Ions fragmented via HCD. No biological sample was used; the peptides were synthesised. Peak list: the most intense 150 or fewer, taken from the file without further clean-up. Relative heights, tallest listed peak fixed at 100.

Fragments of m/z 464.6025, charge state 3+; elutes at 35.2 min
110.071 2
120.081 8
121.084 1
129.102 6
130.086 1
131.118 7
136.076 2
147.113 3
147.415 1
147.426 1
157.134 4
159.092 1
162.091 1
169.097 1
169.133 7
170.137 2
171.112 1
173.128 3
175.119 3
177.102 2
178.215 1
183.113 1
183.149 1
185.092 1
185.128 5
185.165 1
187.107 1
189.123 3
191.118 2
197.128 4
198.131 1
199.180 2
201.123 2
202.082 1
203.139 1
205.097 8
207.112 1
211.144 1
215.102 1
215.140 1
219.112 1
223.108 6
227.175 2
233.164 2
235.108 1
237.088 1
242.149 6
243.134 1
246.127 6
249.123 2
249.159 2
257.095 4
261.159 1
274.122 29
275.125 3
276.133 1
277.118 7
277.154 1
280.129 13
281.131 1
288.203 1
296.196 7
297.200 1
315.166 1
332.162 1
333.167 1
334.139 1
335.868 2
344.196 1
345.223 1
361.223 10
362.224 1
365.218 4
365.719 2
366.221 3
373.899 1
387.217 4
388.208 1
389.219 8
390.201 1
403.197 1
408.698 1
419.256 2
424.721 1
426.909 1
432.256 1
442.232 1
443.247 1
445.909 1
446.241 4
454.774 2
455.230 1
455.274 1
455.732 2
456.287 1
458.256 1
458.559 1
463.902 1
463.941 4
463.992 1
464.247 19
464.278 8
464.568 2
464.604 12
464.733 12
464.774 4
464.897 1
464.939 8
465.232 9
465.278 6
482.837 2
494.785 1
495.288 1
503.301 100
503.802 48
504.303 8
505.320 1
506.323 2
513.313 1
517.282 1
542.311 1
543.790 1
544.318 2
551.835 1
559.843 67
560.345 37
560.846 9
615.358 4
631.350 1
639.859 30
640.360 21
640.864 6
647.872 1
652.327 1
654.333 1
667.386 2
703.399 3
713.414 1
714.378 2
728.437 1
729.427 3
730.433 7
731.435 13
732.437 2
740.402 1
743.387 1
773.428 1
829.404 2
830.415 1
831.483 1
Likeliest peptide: LC(+57.02)LPAPRAPGLAR
Match confidence: 0.99
Modified residues: carbamidomethylation on C2 | Monoisotopic mass: 1390.7867 Da | Explained intensity: 56% | Bond coverage: 8 of 12 | Precursor neutral mass: 1390.786 Da
Labelled peaks:
* 503.301 = y10++
* 559.843 = y11++
* 503.802 = y10++ M+1
* 560.345 = y11++ M+1
* 639.859 = y12++
* 274.122 = b2
* 640.360 = y12++ M+1
* 464.604 = parent+++
* 560.846 = y11++ M+2
* 504.303 = y10++ M+2
* 246.127 = a2
* 640.864 = y12++ M+2
* 242.149 = int GLA
* 185.128 = int LA
* 157.134 = int LA-CO
* 175.119 = y1
* 275.125 = b2 M+1
* 454.774 = y9++
* 335.868 = y10+++
* 419.256 = y8++
* 631.350 = y12-NH3++
* 211.144 = int LP
* 183.149 = int LP-CO
* 517.282 = b10++
* 513.313 = y5
* 494.785 = y10-NH3++
* 455.274 = y9++ M+1
* 495.288 = y10-NH3++ M+1
* 171.112 = int GL
* 169.097 = int PA
* 426.909 = y12+++